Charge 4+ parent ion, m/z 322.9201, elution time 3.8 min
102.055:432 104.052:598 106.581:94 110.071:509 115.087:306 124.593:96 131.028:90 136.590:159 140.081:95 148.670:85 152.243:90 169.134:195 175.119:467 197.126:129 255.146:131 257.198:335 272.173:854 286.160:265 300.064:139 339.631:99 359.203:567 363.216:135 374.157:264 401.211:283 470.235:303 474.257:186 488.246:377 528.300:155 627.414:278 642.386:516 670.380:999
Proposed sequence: KHHAPVMESPR (prob. 0.99)
PTMs: none; Chemical formula: C55H89N19O15S; Monoisotopic mass: 1287.6506 Da; Bond coverage: 7 of 10
Identified fragments: 175.119 [y1], 272.173 [y2], 136.590 [y2 2+], 359.203 [y3], 488.246 [y4], 474.257 [b4], 286.160 [b5 2+], 670.380 [b6], 401.211 [b7 2+], 255.146 [y2-NH3], 470.235 [y4-H2O], 642.386 [a6], 102.055 [imm(E)], 104.052 [imm(M)], 110.071 [imm(H)]

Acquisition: For digestion, trypsin was used.